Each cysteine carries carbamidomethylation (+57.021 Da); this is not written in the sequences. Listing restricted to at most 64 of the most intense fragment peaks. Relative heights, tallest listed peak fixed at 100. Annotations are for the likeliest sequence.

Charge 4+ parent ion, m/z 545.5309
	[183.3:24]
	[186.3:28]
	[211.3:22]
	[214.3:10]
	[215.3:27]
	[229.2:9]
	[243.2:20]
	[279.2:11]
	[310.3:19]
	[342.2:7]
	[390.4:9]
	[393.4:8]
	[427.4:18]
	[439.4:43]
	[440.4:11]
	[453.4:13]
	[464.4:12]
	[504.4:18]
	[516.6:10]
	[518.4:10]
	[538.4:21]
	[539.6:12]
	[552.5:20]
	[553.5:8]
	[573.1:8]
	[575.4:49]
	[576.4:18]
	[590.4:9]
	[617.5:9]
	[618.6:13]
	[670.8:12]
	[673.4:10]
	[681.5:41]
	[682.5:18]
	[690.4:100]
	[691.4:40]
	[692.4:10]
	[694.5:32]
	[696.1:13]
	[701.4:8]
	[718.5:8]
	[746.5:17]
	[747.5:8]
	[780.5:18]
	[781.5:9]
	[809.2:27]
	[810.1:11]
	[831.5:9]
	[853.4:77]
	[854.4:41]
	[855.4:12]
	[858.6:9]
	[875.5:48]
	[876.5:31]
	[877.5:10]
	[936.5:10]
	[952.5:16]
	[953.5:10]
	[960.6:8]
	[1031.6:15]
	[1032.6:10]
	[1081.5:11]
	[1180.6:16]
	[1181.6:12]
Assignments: b5 = 464.4; y9 2+ = 516.6; b10 2+ = 518.4; y5 = 590.4; y16 3+ = 618.6; y6-NH3 = 701.4; y6 = 718.5; y14 2+ = 809.2; y7 = 831.5; y15 2+ = 858.6; b18 2+ = 952.5; y8 = 960.6; y9 = 1031.6; y9 M+1 = 1032.6
Proposed sequence: VAGVHVPDEMIAELQADKEK, 0.90
Modified residues: none
Calculated mass: 2178.0991 Da
Error: -2.1 ppm
Matched intensity: 14%
Cleavages seen: 10 of 19
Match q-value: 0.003
Termini: one end was not made by the enzyme
Residues the ladder does not order: V1-V4, P7-M10, A16-K18, E19-K20

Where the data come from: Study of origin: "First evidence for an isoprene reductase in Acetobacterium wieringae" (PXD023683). Recorded for this sample: organism: enrichment culture (Acetobacterium wieringae and Comamonas sp.); material: cells; medium: H2/bicarbonate minimal medium; treatment: isoprene; time: 10 days. Protein digestion was performed with trypsin. Fragmentation was carried out by HCD, with Orbitrap Fusion Lumos as the instrument. Fragment masses are of low resolution, good to about 0.5 m/z.